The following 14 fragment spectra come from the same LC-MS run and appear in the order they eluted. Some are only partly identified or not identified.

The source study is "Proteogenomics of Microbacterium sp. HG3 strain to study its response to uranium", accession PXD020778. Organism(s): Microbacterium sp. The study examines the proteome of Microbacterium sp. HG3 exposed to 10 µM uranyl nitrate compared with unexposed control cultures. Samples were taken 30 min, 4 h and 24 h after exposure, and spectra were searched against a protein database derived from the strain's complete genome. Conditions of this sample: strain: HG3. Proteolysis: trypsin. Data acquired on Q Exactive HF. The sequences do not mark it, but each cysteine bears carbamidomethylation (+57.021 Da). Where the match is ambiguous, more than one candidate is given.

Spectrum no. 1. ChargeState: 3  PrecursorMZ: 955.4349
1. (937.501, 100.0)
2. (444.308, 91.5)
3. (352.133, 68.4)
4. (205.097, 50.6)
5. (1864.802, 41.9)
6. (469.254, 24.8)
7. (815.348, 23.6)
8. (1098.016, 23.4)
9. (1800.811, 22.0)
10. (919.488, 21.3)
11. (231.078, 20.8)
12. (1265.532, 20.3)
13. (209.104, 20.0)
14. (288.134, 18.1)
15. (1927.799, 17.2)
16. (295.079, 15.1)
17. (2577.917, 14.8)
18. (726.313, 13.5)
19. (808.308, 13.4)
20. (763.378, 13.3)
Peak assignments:
444.308,y3
937.501,y8
469.254,y8++
205.097,b2
352.133,b3
808.308,b7
1927.799,b17
919.488,y8-H2O
288.134,b3-CH4SO
815.348,b8-CH4SO
1265.532,b12-CH4SO
209.104,AH internal
295.079,M(+15.99)M(+15.99) internal
Peptide: GFM(+15.99)M(+15.99)TAHAYTADQNLQDGPHSDLRR, 0.60 / something else, 0.40

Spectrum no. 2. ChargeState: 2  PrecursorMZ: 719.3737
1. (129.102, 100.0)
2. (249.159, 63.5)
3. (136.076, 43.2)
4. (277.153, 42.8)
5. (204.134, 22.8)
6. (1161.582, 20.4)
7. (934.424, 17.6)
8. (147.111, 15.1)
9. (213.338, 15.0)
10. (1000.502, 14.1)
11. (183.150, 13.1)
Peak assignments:
147.111,y1
204.134,y2
934.424,y8
1161.582,y10
277.153,b2
129.102,y1-H2O
249.159,a2
136.076,Imm-Y
Peptide: YIVKNTAEEWGK, 0.90
PTMs: none | Matched intensity: 89% | Order not shown by the fragments: Y1-I2, V3-K4, N5-W10

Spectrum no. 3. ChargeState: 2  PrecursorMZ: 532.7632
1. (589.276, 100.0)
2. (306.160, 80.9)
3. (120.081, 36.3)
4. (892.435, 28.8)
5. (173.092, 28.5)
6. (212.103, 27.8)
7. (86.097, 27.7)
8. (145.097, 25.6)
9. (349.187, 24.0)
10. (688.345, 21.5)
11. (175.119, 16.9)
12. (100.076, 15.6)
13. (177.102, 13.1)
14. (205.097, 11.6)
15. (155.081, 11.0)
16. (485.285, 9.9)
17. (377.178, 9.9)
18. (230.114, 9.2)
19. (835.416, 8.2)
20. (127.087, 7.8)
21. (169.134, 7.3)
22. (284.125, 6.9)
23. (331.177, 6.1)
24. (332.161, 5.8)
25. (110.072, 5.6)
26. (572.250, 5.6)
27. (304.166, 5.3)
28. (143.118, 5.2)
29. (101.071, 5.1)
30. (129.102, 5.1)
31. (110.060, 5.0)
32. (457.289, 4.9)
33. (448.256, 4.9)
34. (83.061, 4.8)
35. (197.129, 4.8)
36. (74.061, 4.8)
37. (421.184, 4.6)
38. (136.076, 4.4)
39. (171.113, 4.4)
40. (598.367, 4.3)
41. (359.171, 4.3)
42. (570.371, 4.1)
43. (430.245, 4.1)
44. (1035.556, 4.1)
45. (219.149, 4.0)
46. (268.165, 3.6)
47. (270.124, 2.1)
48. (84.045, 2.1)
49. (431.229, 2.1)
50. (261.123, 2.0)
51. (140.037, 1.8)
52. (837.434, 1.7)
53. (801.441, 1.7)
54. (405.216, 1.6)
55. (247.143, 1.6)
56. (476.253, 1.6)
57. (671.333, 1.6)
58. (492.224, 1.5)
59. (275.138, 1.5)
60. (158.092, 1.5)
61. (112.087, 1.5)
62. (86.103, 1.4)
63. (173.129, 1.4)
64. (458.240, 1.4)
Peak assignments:
175.119,y1
306.160,y2
421.184,y3
492.224,y4
589.276,y5
688.345,y6
835.416,y7
892.435,y8
173.092,b2
230.114,b3
377.178,b4
476.253,b5
158.092,y1-NH3
572.250,y5-NH3
155.081,b2-H2O
212.103,b3-H2O
359.171,b4-H2O
458.240,b5-H2O
145.097,a2
349.187,a4
448.256,a5
169.134,VP-CO internal
177.102,GF-CO internal
197.129,VP internal
205.097,GF internal
219.149,FV-CO internal
247.143,FV internal
268.165,VPA internal
284.125,PAD internal
304.166,GFV internal
405.216,TGFV internal
74.061,Imm-T
112.087,Imm-R-NH3
120.081,Imm-F
Peptide: ATGFVPADMR, 0.99
PTMs: none | Matched intensity: 77% | Order not shown by the fragments: A1-T2

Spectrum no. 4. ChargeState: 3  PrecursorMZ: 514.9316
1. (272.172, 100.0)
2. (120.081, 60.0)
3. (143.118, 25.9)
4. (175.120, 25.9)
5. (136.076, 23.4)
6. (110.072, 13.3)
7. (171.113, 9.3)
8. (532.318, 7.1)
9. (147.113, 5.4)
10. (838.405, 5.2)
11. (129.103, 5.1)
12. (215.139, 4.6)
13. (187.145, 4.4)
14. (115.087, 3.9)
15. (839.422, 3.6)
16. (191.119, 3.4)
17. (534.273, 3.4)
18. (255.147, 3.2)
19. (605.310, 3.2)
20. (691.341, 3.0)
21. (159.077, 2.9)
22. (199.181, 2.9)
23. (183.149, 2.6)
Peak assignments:
175.120,y1
272.172,y2
534.273,y4
605.310,y5
691.341,b7
838.405,b8
255.147,y2-NH3
129.103,a2
143.118,VA-CO internal
171.113,VA internal
120.081,Imm-F
Peptide: VGKDFSGFVAFDPR with an M+1 precursor, 0.90
PTMs: none | Matched intensity: 76% | Order not shown by the fragments: V1-G7, F11-D12

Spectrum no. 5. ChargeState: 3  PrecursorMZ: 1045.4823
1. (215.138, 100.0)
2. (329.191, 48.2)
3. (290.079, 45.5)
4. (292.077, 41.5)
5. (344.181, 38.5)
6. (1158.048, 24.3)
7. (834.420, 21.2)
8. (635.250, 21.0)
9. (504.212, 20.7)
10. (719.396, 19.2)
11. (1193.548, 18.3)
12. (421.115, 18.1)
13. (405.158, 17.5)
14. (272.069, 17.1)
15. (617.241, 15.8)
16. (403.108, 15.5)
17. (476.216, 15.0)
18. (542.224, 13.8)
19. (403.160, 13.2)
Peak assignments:
329.191,y3
719.396,y6
834.420,y7
215.138,b2
344.181,b3
504.212,b4
476.216,a4
272.069,EC-H2O internal
290.079,EC internal
Peptide: TLECM(+15.99)IAPTNEGGIYYTGPTDDFSRPGR, 0.60 / something else, 0.40

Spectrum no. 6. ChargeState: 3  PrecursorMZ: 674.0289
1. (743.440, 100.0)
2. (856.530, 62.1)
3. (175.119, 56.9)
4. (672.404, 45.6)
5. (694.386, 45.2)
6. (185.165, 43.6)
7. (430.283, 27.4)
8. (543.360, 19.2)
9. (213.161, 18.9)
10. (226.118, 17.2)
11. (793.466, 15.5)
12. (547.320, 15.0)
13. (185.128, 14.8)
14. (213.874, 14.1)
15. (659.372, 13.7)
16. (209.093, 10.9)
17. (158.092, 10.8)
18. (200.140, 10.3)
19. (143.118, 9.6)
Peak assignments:
175.119,y1
543.360,y5
672.404,y6
743.440,y7
856.530,y8
158.092,y1-NH3
185.128,IA internal
200.140,AK internal
Peptide: GAKQEDYASTLIAEIALAR, 0.90
PTMs: none | Matched intensity: 58% | Order not shown by the fragments: G1-L11, I15-A18

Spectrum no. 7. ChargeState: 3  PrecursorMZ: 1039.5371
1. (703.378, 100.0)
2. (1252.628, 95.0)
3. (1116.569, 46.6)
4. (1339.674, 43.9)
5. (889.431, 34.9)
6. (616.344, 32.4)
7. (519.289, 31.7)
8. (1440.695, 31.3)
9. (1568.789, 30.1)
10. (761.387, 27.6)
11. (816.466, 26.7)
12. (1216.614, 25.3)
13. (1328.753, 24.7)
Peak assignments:
616.344,y6
703.378,y7
816.466,y8
1252.628,y12
1339.674,y13
1440.695,y14
1568.789,y16
761.387,b7
1116.569,b11
1328.753,b13
Peptide: IAPHENVIAGNVIGYGATSGTMFISGVVGER, 0.90
PTMs: none | Matched intensity: 83% | Order not shown by the fragments: I1-V7, I8-N11, V12-I13, G14-Y15, G16-A17, G20-F23, G26-R31

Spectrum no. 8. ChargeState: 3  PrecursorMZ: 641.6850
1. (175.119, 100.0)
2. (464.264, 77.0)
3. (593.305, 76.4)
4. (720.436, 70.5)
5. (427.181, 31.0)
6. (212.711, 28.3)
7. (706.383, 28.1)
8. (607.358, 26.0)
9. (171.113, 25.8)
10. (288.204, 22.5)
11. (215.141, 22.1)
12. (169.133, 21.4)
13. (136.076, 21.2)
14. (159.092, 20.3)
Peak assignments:
175.119,y1
464.264,y4
593.305,y5
706.383,y6
171.113,b2
607.358,b6
720.436,b7
427.181,PVDD internal
Peptide: GIISHVLPVDDALEAFAR, 0.90
PTMs: none | Matched intensity: 76% | Order not shown by the fragments: G1-I2, I3-V6, P8-A12, A15-A17

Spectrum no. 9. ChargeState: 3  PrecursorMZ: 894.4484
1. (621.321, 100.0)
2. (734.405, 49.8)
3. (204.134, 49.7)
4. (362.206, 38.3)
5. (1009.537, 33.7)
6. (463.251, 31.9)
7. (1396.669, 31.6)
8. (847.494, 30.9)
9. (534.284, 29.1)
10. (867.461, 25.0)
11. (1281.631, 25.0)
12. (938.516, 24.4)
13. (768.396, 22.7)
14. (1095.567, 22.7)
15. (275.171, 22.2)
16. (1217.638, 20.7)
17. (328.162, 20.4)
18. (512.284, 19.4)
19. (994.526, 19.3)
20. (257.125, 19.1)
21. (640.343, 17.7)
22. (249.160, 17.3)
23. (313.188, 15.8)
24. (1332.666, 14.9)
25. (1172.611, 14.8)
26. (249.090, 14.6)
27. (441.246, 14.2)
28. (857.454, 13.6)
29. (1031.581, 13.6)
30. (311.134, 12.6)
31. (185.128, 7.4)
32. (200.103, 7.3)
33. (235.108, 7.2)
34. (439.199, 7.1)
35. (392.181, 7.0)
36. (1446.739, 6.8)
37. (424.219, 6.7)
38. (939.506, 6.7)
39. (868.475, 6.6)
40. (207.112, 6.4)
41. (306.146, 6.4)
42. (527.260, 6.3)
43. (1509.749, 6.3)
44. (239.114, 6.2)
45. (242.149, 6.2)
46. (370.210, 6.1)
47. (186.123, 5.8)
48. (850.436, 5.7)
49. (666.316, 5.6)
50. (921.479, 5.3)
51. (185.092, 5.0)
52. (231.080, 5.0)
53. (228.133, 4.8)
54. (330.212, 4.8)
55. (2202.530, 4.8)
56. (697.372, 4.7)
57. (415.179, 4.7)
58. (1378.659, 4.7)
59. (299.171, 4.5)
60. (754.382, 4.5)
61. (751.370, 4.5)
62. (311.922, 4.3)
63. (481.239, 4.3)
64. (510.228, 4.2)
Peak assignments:
204.134,y2
275.171,y3
362.206,y4
463.251,y5
534.284,y6
621.321,y7
734.405,y8
847.494,y9
994.526,y10
1095.567,y11
1281.631,y13
1396.669,y14
1509.749,y15
185.128,b2
313.188,b3
441.246,b4
512.284,b5
640.343,b6
697.372,b7
768.396,b8
867.461,b9
938.516,b10
1009.537,b11
1172.611,b12
186.123,y2-H2O
1031.581,y11-CH4SO
1217.638,y13-CH4SO
1332.666,y14-CH4SO
1378.659,y14-H2O
424.219,b4-NH3
751.370,b8-NH3
850.436,b9-NH3
921.479,b10-NH3
200.103,AQ internal
207.112,AY-CO internal
228.133,GAV internal
231.080,TM(+15.99)-H2O internal
235.108,AY internal
242.149,AVA internal
249.090,TM(+15.99) internal
257.125,QQ internal
299.171,GAVA internal
306.146,AAY internal
328.162,AQQ internal
392.181,YLD internal
Peptide: LAQQAQGAVAAYLDGETM(+15.99)LLSATSAGK, 0.90
PTMs: oxidation on M18 | Matched intensity: 87% | Order not shown by the fragments: L1-A2, G15-E16, G26-K27

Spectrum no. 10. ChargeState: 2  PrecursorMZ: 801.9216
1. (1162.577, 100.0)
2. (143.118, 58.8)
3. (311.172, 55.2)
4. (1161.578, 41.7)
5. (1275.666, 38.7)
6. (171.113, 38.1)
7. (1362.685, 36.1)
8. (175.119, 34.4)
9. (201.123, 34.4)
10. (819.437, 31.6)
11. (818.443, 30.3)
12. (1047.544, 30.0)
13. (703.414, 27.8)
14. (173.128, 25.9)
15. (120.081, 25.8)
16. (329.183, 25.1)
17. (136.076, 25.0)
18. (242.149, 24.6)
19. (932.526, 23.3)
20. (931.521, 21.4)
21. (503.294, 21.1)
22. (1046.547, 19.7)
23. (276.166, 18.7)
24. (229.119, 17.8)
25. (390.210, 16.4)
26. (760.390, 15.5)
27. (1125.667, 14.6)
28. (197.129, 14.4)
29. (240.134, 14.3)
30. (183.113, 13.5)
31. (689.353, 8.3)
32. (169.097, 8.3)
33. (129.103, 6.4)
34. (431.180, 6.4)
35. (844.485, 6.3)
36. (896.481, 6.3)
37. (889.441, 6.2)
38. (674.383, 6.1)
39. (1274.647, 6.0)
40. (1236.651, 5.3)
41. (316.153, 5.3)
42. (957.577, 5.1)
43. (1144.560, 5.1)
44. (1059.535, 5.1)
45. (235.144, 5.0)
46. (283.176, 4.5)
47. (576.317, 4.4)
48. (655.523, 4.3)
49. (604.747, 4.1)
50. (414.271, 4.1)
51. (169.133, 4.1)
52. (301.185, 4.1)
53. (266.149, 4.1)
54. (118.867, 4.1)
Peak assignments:
175.119,y1
276.166,y2
390.210,y3
503.294,y4
703.414,y6
818.443,y7
931.521,y8
1046.547,y9
1161.578,y10
1274.647,y11
242.149,b3
329.183,b4
1144.560,y10-NH3
311.172,b4-H2O
301.185,a4
316.153,SID internal
431.180,SIDD internal
932.526,y8 isotope
Peptide: AGLSIDDLDSLLNTR, 0.99
PTMs: none | Matched intensity: 38% | Order not shown by the fragments: A1-L3, S10-L11

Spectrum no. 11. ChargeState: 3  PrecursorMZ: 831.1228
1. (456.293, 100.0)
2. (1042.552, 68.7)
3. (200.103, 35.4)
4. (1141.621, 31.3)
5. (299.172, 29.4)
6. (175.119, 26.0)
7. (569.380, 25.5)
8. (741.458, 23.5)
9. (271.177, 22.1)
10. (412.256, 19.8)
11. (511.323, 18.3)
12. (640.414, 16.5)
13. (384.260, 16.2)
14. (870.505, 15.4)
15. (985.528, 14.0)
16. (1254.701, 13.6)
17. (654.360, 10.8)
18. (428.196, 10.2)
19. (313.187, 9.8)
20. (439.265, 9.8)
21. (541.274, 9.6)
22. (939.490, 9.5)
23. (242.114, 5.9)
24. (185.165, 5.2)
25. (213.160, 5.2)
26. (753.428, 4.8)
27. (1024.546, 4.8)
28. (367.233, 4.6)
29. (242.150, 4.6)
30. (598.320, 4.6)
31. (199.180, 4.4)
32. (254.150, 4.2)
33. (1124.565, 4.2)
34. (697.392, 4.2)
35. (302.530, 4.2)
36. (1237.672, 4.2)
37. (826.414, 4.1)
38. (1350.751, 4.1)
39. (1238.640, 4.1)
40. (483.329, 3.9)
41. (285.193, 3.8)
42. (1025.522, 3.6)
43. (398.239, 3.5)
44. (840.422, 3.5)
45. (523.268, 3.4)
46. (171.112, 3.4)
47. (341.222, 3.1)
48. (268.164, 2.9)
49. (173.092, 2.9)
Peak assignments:
175.119,y1
456.293,y4
569.380,y5
285.193,y5++
640.414,y6
741.458,y7
870.505,y8
985.528,y9
1042.552,y10
1141.621,y11
1254.701,y12
200.103,b3
299.172,b4
412.256,b5
511.323,b6
697.392,b8
1124.565,b12
1237.672,b13
1350.751,b14
271.177,y2-NH3
439.265,y4-NH3
1024.546,y10-H2O
1025.522,y10-NH3
384.260,a5
483.329,a6
171.112,AV internal
173.092,TA internal
185.165,VL-CO internal
213.160,VL internal
242.114,PGS internal
242.150,AAV internal
428.196,PGSW internal
541.274,PGSWL internal
654.360,PGSWLL internal
Peptide: GAAVLVGEPGSWLLVGDETAIPAIR, 0.99
PTMs: none | Matched intensity: 89% | Order not shown by the fragments: G1-A3, G7-E8, P9-W12, P22-I24

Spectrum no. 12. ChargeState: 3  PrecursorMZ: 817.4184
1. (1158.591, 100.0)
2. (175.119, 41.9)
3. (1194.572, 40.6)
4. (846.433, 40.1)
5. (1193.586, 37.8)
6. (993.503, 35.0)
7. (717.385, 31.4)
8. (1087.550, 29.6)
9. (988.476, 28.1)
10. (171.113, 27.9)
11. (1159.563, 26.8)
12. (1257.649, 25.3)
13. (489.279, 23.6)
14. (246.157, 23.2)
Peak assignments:
175.119,y1
246.157,y2
489.279,y5
717.385,y7
846.433,y8
993.503,y9
1193.586,y11
988.476,b8
1087.550,b9
1158.591,b10
1257.649,b11
171.113,VA internal
Peptide: YRIPDLDDVAVAEFEDIAATAR, 0.90
PTMs: none | Matched intensity: 87% | Order not shown by the fragments: Y1-D8, A12-E13, D16-I17, A18-T20

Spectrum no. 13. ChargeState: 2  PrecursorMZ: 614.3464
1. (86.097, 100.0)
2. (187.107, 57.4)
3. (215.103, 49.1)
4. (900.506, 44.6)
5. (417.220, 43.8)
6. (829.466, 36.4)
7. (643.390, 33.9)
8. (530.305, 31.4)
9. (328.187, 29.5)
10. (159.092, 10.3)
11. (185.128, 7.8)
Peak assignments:
417.220,y5
530.305,y6
643.390,y7
829.466,y8
900.506,y9
215.103,b2
328.187,b3
187.107,a2
185.128,IA internal
86.097,Imm-L/I
159.092,Imm-W
Peptide: DVIAWLLGGGAR, 0.99
PTMs: none | Matched intensity: 100% | Order not shown by the fragments: D1-V2, G8-R12

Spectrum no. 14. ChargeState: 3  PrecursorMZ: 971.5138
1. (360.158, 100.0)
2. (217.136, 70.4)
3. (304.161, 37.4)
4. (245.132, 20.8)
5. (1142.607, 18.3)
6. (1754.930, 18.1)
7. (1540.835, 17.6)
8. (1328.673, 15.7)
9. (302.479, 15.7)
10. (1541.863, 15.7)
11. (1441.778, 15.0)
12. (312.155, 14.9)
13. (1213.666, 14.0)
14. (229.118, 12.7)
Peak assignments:
304.161,y2
1142.607,y10
1213.666,y11
1328.673,y12
1441.778,y13
1540.835,y14
1754.930,y16
245.132,b2
360.158,b3
217.136,a2
229.118,LD internal
Peptide: MLDLTIADDVATIVLDAPSKLNALDER, 0.90
PTMs: none | Matched intensity: 88% | Order not shown by the fragments: M1-L2, L4-A11, T12-I13, P18-D25, E26-R27